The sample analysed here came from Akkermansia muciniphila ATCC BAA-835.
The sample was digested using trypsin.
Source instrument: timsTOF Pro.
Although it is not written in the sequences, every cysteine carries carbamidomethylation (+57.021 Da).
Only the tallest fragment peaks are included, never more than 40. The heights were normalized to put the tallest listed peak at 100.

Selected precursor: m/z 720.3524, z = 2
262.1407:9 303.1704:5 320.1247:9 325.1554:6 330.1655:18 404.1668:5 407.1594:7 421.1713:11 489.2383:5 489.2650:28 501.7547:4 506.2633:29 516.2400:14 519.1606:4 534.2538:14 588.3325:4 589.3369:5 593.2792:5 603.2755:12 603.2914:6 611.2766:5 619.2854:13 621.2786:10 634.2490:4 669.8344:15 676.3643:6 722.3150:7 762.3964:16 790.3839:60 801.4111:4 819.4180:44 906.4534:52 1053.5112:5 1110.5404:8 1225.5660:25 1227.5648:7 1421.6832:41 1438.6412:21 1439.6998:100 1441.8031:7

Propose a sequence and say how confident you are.
TLDGFSGSSVNIDK (0.99)

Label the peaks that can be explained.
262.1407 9 y2
303.1704 5 unassigned
320.1247 9 int. DGF
325.1554 6 unassigned
330.1655 18 b3
404.1668 5 unassigned
407.1594 7 unassigned
421.1713 11 unassigned
489.2383 5 unassigned
489.2650 28 y4
501.7547 4 unassigned
506.2633 29 a5
516.2400 14 b5-H2O
519.1606 4 unassigned
534.2538 14 b5
588.3325 4 y5
589.3369 5 unassigned
593.2792 5 unassigned
603.2755 12 b6-H2O
603.2914 6 unassigned
611.2766 5 unassigned
619.2854 13 unassigned
621.2786 10 unassigned
634.2490 4 unassigned
669.8344 15 y13²⁺
676.3643 6 unassigned
722.3150 7 unassigned
762.3964 16 y7
790.3839 60 unassigned
801.4111 4 y8-H2O
819.4180 44 y8
906.4534 52 y9
1053.5112 5 y10
1110.5404 8 y11
1225.5660 25 y12
1227.5648 7 unassigned
1421.6832 41 unassigned
1438.6412 21 unassigned
1439.6998 100 prec
1441.8031 7 unassigned

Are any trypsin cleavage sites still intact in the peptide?
No site was missed.